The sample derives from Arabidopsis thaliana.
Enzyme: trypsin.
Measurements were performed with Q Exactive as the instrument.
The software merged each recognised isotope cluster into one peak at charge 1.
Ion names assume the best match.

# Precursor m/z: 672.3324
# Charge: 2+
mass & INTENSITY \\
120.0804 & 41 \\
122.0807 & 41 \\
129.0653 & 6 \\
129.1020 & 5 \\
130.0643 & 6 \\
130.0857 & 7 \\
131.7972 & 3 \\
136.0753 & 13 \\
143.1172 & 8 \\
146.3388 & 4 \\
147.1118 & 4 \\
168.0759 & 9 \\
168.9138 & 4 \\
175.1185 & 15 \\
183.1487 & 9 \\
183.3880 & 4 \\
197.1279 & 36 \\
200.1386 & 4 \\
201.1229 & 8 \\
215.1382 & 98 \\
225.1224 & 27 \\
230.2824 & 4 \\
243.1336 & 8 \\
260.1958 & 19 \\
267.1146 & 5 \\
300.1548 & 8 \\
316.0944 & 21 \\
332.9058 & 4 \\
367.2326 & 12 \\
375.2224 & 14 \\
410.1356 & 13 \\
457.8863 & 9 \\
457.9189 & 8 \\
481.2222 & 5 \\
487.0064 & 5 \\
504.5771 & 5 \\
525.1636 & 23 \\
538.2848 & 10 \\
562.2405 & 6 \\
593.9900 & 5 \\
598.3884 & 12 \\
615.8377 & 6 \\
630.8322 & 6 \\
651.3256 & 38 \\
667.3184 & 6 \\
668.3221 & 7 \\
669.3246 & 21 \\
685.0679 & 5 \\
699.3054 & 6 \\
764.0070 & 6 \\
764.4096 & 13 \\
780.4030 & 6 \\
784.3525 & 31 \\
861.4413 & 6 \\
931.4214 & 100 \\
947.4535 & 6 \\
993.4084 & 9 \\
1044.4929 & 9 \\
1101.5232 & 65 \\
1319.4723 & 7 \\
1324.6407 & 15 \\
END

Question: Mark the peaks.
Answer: 120.0804: Imm-F | 129.1020: y1-H2O | 130.0857: y1-NH3 | 136.0753: Imm-Y | 147.1118: y1 | 215.1382: a2 | 225.1224: b2-H2O | 243.1336: b2 | 260.1958: y2 | 300.1548: b3 | 375.2224: y3 | 410.1356: DMY internal | 525.1636: DMYD internal | 538.2848: y4 | 669.3246: y5 | 784.3525: y6 | 931.4214: y7 | 1101.5232: y9

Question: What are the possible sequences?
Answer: EIGLFDMYDIK (very strong)

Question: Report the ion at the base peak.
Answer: The peak at m/z 931.4214 is the ion y7, which here means the last 7 residues (FDMYDIK), charge 1+.

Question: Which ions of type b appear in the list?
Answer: b2 and b3.

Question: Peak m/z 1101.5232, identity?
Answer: m/z 1101.5232 is due to y9, that is, the last 9 residues (GLFDMYDIK), charge 1+.